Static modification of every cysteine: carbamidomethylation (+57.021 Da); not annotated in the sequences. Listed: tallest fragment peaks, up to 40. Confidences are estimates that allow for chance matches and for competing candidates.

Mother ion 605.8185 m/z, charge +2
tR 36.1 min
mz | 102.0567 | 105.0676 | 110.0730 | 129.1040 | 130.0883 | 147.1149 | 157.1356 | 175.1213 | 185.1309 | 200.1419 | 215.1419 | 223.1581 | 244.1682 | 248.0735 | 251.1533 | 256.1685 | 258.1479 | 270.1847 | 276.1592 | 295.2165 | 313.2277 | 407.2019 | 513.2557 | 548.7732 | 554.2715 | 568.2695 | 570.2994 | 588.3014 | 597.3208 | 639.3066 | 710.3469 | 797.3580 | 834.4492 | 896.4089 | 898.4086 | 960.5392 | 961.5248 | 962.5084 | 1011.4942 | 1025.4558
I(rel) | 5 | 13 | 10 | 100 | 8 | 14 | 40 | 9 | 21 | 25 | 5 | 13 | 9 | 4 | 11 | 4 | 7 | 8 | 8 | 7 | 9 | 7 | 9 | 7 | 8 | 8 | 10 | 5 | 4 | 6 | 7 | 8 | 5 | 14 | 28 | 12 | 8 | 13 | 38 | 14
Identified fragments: 147.1149 [y1 +K], 276.1592 [y2 +E], 407.2019 [y3 +M], 554.2715 [y4 +F], 797.3580 [y6 +NE], 898.4086 [y7 +T], 1011.4942 [y8 +L], 570.2994 [y9++ +K], 200.1419 [b2 +AK], 313.2277 [b3 +L], 129.1040 [y1-H2O], 130.0883 [y1-NH3], 258.1479 [y2-H2O], 295.2165 [b3-H2O], 102.0567 [imm(E)]
ID: AKLTNEFMEK, 99%
Modifications: none; Molecular formula: C53H87N13O17S; Precursor mass error: +13.3 ppm; Share of listed intensity explained: 52%; Bonds covered: 8 of 9; Source protein: NAD(P)H-quinone oxidoreductase (RAK27_10865, A0AAW9K3Q0); Residues: 273-282; Protein's organism: Carnobacterium maltaromaticum
Probable co-eluting peptide: ALEGEAAYEEK (2+, m/z 605.29): 185.1309 [b2], 568.2695 [y4], 639.3066 [y5], 710.3469 [y6], 896.4089 [y8], 1025.4558 [y9]

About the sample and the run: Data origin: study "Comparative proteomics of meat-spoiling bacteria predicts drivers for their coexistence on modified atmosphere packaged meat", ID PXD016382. The sample: material: bacterial cells; medium: meat simulation medium; time: exponential growth phase. The proteins underwent trypsin digestion. These are HCD spectra acquired on Q Exactive HF-X.